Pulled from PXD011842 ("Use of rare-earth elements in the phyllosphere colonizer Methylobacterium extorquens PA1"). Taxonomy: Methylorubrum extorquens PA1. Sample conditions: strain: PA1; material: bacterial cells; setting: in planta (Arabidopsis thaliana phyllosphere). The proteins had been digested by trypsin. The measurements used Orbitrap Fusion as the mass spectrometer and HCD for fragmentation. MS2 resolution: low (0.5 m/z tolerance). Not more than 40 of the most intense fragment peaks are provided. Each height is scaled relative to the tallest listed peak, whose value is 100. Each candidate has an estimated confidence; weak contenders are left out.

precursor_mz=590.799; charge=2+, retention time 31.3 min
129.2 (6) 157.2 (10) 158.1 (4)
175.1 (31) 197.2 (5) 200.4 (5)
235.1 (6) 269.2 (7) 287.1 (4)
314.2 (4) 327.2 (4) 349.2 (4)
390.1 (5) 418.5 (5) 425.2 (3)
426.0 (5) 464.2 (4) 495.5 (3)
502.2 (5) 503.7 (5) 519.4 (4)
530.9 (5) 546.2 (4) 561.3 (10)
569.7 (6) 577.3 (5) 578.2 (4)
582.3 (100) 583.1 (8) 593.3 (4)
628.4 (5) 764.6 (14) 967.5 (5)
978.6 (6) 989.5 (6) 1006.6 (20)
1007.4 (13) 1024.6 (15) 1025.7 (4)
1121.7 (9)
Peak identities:
175.1: y1 +R
967.5: y8
1024.6: y9 +G
519.4: b5
1006.6: b9
157.2: y1-H2O
197.2: b2-NH3
502.2: b5-NH3
989.5: b9-NH3
129.2: a1
978.6: a9
1007.4: b9 13C
1025.7: y9 13C
Candidate: RGFASMNIER [firm, 99%]
Modified residues: none
Calculated mass: 1179.5819 Da
Explained intensity: 35%
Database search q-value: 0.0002
Observed mass: 1179.583 Da
Order not fixed by the main ion series: F3-S5, M6-E9